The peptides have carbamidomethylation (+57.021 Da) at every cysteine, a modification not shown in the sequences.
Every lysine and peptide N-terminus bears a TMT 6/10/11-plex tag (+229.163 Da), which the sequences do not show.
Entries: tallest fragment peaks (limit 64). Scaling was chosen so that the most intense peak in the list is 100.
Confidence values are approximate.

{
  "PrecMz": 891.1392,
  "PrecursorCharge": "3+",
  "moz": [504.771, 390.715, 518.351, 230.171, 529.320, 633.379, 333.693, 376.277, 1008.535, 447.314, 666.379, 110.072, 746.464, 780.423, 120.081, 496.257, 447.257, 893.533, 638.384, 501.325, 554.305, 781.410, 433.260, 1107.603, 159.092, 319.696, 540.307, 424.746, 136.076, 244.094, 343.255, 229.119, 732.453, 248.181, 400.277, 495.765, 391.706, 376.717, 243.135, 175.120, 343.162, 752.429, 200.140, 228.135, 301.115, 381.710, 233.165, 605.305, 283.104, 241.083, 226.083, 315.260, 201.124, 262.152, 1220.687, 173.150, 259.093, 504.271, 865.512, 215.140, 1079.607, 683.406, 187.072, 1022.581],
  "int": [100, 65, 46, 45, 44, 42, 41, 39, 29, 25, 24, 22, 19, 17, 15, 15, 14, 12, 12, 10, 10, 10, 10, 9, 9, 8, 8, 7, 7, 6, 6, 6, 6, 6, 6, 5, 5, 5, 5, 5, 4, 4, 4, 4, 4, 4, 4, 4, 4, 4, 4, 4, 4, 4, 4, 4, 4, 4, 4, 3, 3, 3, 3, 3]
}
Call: LGEHNIN[Deamidated]VLEGNEQ[Deamidated]FIDAAK, 0.80; alternatively LGEHNIN[Deamidated]VLEGN[Deamidated]EQFIDAAK, 0.20
Assignments (top candidate):
* 110.072 = imm H
* 120.081 = imm F
* 187.072 = internal GE
* 200.140 = internal NI-CO
* 201.124 = internal IN[Deamidated]-CO
* 215.140 = internal LE-CO
* 226.083 = internal NE-H2O
* 228.135 = internal NI
* 229.119 = internal IN[Deamidated]
* 230.171 = whole tag
* 241.083 = internal EQ[Deamidated]-H2O
* 243.135 = internal LE
* 244.094 = internal NE
* 259.093 = internal EQ[Deamidated]
* 283.104 = internal EGN-H2O
* 301.115 = internal EGN
* 315.260 = a1
* 333.693 = b4^2
* 343.162 = internal NIN[Deamidated]
* 343.255 = b1
* 376.277 = y1
* 381.710 = b5-H2O^2
* 390.715 = b5^2
* 400.277 = b2
* 447.257 = b6^2
* 447.314 = y2
* 495.765 = b7-H2O^2
* 496.257 = b7-NH3^2
* 501.325 = a3
* 504.771 = b7^2
* 518.351 = y3
* 529.320 = b3
* 554.305 = b8^2
* 633.379 = y4
* 638.384 = a4
* 666.379 = b4
* 746.464 = y5
* 752.429 = a5
* 780.423 = b5
* 1008.535 = b7
* 1022.581 = y7
* 1079.607 = a8
* 1107.603 = b8
* 1220.687 = b9

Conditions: The sample was sourced from Mus musculus. Sample details: strain: C57BL/6J; material: pancreatic islets.